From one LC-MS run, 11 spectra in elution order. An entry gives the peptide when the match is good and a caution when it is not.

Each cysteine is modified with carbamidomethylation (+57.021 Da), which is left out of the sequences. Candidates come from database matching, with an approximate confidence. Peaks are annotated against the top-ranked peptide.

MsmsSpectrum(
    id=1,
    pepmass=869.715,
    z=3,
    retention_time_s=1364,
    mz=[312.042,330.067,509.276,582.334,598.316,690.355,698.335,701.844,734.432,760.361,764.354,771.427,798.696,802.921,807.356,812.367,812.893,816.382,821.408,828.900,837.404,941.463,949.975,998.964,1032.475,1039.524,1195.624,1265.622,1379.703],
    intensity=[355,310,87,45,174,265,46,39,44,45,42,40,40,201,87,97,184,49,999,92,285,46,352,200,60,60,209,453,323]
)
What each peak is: 509.276 -> y4, 734.432 -> y6 +PK, 1195.624 -> y10, 598.316 -> y10++, 1379.703 -> y12 +PS, 690.355 -> y12++, 802.921 -> y14++ +PQ, 998.964 -> y17++ +PQS(+79.97), 1265.622 -> y11-NH3, 949.975 -> y17-H3PO4++
Possible sequences:
* DTLS(+79.97)NPQS(+79.97)PQPSPYNSPKPQHK [0.55]
* DT(+79.97)LSNPQS(+79.97)PQPSPYNSPKPQHK [0.35]
Localization is not certain.

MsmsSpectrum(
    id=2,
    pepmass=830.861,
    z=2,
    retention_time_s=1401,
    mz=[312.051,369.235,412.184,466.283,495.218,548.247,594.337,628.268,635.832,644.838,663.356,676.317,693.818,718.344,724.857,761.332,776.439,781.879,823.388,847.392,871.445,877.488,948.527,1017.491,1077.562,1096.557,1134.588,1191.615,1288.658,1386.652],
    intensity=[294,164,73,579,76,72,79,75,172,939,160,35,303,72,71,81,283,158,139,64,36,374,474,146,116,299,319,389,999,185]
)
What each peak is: 466.283 -> y4, 594.337 -> y5 +Q, 761.332 -> y6 +S(+79.97), 1386.652 -> y13, 693.818 -> y13++, 663.356 -> y6-H3PO4, 776.439 -> y7-H3PO4, 877.488 -> y8-H3PO4, 948.527 -> y9-H3PO4, 1077.562 -> y10-H3PO4, 1134.588 -> y11-H3PO4, 1191.615 -> y12-H3PO4, 1288.658 -> y13-H3PO4, 644.838 -> y13-H3PO4++, 724.857 -> y14-H3PO4++, 781.879 -> prec-H3PO4++, 412.184 -> internal-PGGEA
Possible sequences:
* GGCPGGEATLS(+79.97)QPPPR [0.99]

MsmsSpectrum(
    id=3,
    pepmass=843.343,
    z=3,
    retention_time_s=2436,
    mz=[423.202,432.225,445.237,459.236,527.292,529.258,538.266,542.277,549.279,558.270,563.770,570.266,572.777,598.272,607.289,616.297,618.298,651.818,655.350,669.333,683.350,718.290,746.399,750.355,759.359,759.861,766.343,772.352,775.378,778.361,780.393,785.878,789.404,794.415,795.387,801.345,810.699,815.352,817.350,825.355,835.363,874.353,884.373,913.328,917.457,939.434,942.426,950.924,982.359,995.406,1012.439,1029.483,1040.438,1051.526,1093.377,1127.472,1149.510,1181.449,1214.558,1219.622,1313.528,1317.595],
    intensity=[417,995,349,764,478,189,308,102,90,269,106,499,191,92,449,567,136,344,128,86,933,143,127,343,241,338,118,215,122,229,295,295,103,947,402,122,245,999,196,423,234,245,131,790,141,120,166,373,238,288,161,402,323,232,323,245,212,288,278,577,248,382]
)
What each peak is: 432.225 -> y4, 913.328 -> y8, 423.202 -> b4, 570.266 -> b5 +F, 683.350 -> b6 +L, 780.393 -> b7 +P, 917.457 -> b8 +H, 459.236 -> b8++, 538.266 -> b10++ +AS, 558.270 -> y6-H3PO4, 718.290 -> y7-H3PO4, 815.352 -> y8-H3PO4, 982.359 -> y9-H2O, 1181.449 -> y11-H2O, 874.353 -> y17-H3PO4++, 529.258 -> b10-H2O++, 572.777 -> b11-H3PO4++, 616.297 -> b12-H3PO4++, 651.818 -> b13-H3PO4++, 759.359 -> b15-H3PO4++, 655.350 -> a6, 810.699 -> prec-H3PO4+++, 759.861 -> b15-H3PO4++ isotope
Possible sequences:
* DGLHFLPHASS(+79.97)SAQSPCGS(+79.97)PGMK [0.55]
* DGLHFLPHASSSAQS(+79.97)PCGS(+79.97)PGMK [0.20]
* DGLHFLPHAS(+79.97)SSAQSPCGS(+79.97)PGMK [0.15]
* DGLHFLPHASSS(+79.97)AQSPCGS(+79.97)PGMK [0.10]
Localization is not certain.

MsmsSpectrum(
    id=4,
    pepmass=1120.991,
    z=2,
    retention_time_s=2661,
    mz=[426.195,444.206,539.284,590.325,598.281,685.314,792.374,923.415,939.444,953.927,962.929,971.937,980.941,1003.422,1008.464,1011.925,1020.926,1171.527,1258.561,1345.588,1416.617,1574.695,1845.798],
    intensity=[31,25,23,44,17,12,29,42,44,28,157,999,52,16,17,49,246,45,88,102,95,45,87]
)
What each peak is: 590.325 -> y5, 792.374 -> y7 +SD, 939.444 -> y8 +F, 1020.926 -> y19++, 1008.464 -> y9-H3PO4, 1171.527 -> y10-H3PO4, 1258.561 -> y11-H3PO4, 1345.588 -> y12-H3PO4, 1416.617 -> y13-H3PO4, 1574.695 -> y15-H3PO4, 1845.798 -> y18-H3PO4, 923.415 -> y18-H3PO4++, 971.937 -> y19-H3PO4++, 1011.925 -> y19-H2O++
Possible sequences:
* LSPPSSSAASSYS(+79.97)FSDLNSTR [0.80]
* LSPPSSSAASS(+79.97)YSFSDLNSTR [0.15]
Localization is not certain.

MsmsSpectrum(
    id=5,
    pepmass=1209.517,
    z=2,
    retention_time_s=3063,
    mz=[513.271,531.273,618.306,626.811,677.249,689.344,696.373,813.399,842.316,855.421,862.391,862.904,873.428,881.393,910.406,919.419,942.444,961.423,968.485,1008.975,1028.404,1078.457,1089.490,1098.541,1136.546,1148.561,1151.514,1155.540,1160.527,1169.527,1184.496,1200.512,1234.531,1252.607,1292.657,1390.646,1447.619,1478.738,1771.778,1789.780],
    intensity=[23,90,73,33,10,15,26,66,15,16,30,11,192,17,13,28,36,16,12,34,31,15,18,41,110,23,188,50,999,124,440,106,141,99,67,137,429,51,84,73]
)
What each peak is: 531.273 -> y5, 618.306 -> y6 +S, 689.344 -> y7 +A, 873.428 -> y9 +PS, 1234.531 -> y12 +PPS(+79.97), 862.391 -> y15++ +FWR, 842.316 -> b7, 1028.404 -> b8 +W, 1184.496 -> b9 +R, 855.421 -> y9-H2O, 942.444 -> y10-H3PO4, 1136.546 -> y12-H3PO4, 1292.657 -> y13-H3PO4, 1478.738 -> y14-H3PO4, 813.399 -> y15-H3PO4++, 1008.975 -> y18-H3PO4++, 1447.619 -> b12-H3PO4, 1789.780 -> b16-H3PO4, 1160.527 -> prec-H3PO4++, 1200.512 -> prec-H2O++
Possible sequences:
* SSEFEDFWRPPS(+79.97)PSASPASEK [0.99]

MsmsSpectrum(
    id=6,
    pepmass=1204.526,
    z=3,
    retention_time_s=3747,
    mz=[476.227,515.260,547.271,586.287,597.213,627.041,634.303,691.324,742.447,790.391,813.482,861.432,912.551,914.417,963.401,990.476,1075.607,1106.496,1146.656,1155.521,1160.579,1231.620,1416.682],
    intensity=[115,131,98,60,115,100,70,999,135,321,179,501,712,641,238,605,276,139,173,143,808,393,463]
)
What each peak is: 476.227 -> y4, 547.271 -> y5 +A, 634.303 -> y6 +S, 691.324 -> y7 +G, 790.391 -> y8 +V, 861.432 -> y9 +A, 990.476 -> y10 +E, 1160.579 -> y12 +GI, 1231.620 -> y13 +A, 963.401 -> y19++, 742.447 -> b7, 813.482 -> b8 +A, 912.551 -> b9 +V, 1075.607 -> b10 +Y, 1146.656 -> b11 +A, 914.417 -> y19-H3PO4++
Possible sequences:
* KNVLSSLAVYAEDS(+79.97)EPES(+79.97)DGEAGIEAVGSAAEEK [0.90]

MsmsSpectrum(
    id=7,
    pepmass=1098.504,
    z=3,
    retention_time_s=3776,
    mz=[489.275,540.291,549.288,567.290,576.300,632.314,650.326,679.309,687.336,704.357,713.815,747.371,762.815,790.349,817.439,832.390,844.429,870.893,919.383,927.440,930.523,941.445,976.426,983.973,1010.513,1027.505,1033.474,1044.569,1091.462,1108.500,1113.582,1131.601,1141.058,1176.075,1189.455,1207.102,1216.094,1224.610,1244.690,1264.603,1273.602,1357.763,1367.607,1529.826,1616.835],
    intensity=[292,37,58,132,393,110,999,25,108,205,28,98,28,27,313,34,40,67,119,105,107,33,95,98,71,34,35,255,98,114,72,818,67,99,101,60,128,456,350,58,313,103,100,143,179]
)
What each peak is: 489.275 -> y5, 576.300 -> y6 +S, 704.357 -> y7 +Q, 817.439 -> y8 +L, 930.523 -> y9 +L, 1044.569 -> y10 +N, 1131.601 -> y11 +S, 1244.690 -> y12 +L, 1357.763 -> y13 +L, 1529.826 -> y15 +GD, 1616.835 -> y16 +S, 1273.602 -> y25++, 567.290 -> b6, 687.336 -> y7-NH3, 1113.582 -> y11-H2O, 1176.075 -> y24-H3PO4++, 1216.094 -> y24-H2O++, 1224.610 -> y25-H3PO4++, 1264.603 -> y25-H2O++, 549.288 -> b6-H2O, 650.326 -> b7-H3PO4, 747.371 -> b8-H3PO4, 844.429 -> b9-H3PO4, 1108.500 -> b11-H3PO4, 790.349 -> b16-H3PO4++, 976.426 -> b20-H3PO4++
Possible sequences:
* HSVTAAT(+79.97)PPPS(+79.97)PTSGESGDLLSNLLQSPSSAK [0.65]
* HSVTAAT(+79.97)PPPSPTS(+79.97)GESGDLLSNLLQSPSSAK [0.10]
* HSVTAAT(+79.97)PPPSPT(+79.97)SGESGDLLSNLLQSPSSAK [0.05]
* HSVTAATPPPS(+79.97)PTS(+79.97)GESGDLLSNLLQSPSSAK [0.05]
Localization is not certain.

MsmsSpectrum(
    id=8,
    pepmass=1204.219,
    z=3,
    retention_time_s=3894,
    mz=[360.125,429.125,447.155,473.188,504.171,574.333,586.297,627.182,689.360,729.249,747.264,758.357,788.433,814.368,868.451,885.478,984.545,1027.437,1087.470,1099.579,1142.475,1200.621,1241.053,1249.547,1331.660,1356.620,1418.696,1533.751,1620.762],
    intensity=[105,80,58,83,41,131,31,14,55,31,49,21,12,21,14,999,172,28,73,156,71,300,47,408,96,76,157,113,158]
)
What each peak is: 574.333 -> y6, 689.360 -> y7 +D, 788.433 -> y8 +V, 885.478 -> y9 +P, 984.545 -> y10 +V, 1099.579 -> y11 +D, 1200.621 -> y12 +T, 1331.660 -> y13 +M, 1418.696 -> y14 +S, 1533.751 -> y15 +D, 1620.762 -> y16 +S, 447.155 -> b4, 504.171 -> b5 +G, 747.264 -> b7 +QD, 1087.470 -> b10 +INL, 868.451 -> y9-NH3, 758.357 -> y15-H2O++, 729.249 -> b7-H2O
Possible sequences:
* (+42.01)-MDSAGQDINLNS(+79.97)PNKGLLSDSMTDVPVDTGVAAR [0.85]

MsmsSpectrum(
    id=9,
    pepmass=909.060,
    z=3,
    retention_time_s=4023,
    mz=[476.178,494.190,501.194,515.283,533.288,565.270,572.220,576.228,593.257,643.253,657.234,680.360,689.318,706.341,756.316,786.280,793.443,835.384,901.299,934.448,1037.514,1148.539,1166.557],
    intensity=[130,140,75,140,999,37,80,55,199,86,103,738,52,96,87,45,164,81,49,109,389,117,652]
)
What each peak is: 533.288 -> y5, 680.360 -> y6 +F, 793.443 -> y7 +I, 1037.514 -> y9 +ED, 1166.557 -> y10 +E, 494.190 -> b4, 593.257 -> b5 +V, 706.341 -> b6 +I, 835.384 -> b7 +E, 934.448 -> b8 +V, 515.283 -> y5-H2O, 1148.539 -> y10-H2O, 476.178 -> b4-H2O, 576.228 -> b5-NH3, 689.318 -> b6-NH3
Possible sequences:
* NYSEVIEVDES(+79.97)DVEEDIFPTTSK [0.90]

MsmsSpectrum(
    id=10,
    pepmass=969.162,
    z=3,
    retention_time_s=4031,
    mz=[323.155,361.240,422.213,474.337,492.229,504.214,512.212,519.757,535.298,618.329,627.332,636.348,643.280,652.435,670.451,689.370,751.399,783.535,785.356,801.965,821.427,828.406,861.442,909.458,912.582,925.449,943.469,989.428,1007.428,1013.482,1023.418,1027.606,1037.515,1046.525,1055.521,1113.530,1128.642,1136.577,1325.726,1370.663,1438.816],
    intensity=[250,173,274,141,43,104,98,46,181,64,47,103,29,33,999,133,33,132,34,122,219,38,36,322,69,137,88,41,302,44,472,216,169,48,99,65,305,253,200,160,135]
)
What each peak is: 361.240 -> y3 +TLK, 474.337 -> y4 +L, 670.451 -> y6 +PV, 783.535 -> y7 +I, 912.582 -> y8 +E, 1027.606 -> y9 +D, 1128.642 -> y10 +T, 422.213 -> b4, 535.298 -> b5 +L, 636.348 -> b6 +T, 821.427 -> b8 +AN, 1055.521 -> b10 +FS, 652.435 -> y6-H2O, 1325.726 -> y12-H3PO4, 1438.816 -> y13-H3PO4, 618.329 -> b6-H2O, 689.370 -> b7-H2O, 1037.515 -> b10-H2O, 519.757 -> b10-NH3++, 1136.577 -> b11-H2O
Possible sequences:
* NHAVLTANFSVTNLS(+79.97)QTDEIPVLTLK [0.85]
* NHAVLTANFSVT(+79.97)NLSQTDEIPVLTLK [0.05]
Localization is not certain.

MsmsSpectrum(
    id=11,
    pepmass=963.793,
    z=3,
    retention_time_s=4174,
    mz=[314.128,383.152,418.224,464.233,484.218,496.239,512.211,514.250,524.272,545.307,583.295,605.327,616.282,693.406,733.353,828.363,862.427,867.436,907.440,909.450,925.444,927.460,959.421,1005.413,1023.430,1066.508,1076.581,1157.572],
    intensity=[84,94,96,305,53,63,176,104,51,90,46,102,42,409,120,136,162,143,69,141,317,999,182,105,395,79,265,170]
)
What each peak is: 418.224 -> y4, 733.353 -> y7 +PMS, 927.460 -> y9 +PP, 464.233 -> y9++, 514.250 -> b5, 909.450 -> y9-H2O, 383.152 -> b4-H2O, 496.239 -> b5-H2O
Possible sequences:
* EAEALLQSM(+15.99)GLTPES(+79.97)PIVPPPMSPSSK [0.35]
* EAEALLQSM(+15.99)GLT(+79.97)PESPIVPPPMSPSSK [0.20]
Localization is not certain.

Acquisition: Species: Homo sapiens. This study builds and validates an enrichment method, Response Marker Enrichment Analysis, for inferring the effects of drugs on cancer cells from proteomics data. In this phosphoproteomics set, three acute myeloid leukaemia cell lines (P31/FUJ, MV4-11, HL-60) were treated with cytarabine for 2, 6 or 24 hours or left as controls, in triplicate, to build compound activity marker signatures. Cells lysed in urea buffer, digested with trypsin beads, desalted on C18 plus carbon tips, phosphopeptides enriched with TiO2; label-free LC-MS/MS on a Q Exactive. Sample conditions: strain: P31/FUJ; material: acute myeloid leukaemia cell line cells; health: acute myeloid leukaemia; treatment: cytarabine; dose: 2 µM; time: 2 h; extract: phosphopeptide enrichment (TiO2). The protein sample was treated with trypsin for digestion. Instrument for these spectra: Q Exactive.